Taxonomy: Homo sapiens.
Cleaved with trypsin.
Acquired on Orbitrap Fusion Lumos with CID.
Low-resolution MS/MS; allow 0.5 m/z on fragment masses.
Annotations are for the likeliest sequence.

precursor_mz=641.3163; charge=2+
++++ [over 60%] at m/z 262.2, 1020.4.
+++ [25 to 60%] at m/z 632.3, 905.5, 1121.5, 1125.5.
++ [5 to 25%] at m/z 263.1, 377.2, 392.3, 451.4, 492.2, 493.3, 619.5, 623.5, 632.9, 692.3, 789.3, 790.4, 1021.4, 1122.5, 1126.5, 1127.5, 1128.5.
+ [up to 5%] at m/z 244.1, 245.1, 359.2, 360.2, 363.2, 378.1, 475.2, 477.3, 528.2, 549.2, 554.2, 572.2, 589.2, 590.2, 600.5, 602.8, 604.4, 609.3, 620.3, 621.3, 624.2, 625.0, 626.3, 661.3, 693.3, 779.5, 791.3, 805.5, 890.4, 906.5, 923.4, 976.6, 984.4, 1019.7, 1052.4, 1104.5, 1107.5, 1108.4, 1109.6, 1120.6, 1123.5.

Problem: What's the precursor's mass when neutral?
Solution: Computed: 1280.618 Da. Method: (m/z − 1.00728) × 2.

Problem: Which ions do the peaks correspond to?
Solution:
- y2 +SR, 262.2
- y3 +D, 377.2
- y4 +D, 492.2
- y6 +AE, 692.3
- y7 +P, 789.3
- y8 +T, 890.4
- b1 +[TMTpro]-S, 392.3
- b2 +T, 493.3
- b3 +P, 590.2
- b4 +A, 661.3
- b5 +E, 790.4
- b6 +D, 905.5
- b7 +D, 1020.4
- b8 +S, 1107.5
- y2-H2O, 244.1
- y2-NH3, 245.1
- y3-H2O, 359.2
- parent-H2O²⁺, 632.3
- y3 iso1, 378.1
- y6 iso1, 693.3
- b5 iso1, 791.3
- b6 iso1, 906.5
- b7 iso1, 1021.4

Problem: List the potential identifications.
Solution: [TMTpro]-STPAEDDSR - very strong

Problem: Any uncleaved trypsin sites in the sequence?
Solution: No missed sites.

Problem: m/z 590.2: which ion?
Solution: m/z: 590.2 | Ion: b3 | Description: the first 3 residues (STP), charge 1+

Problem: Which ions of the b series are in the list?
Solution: b1, b2, b3, b4, b5, b6, b7 and b8.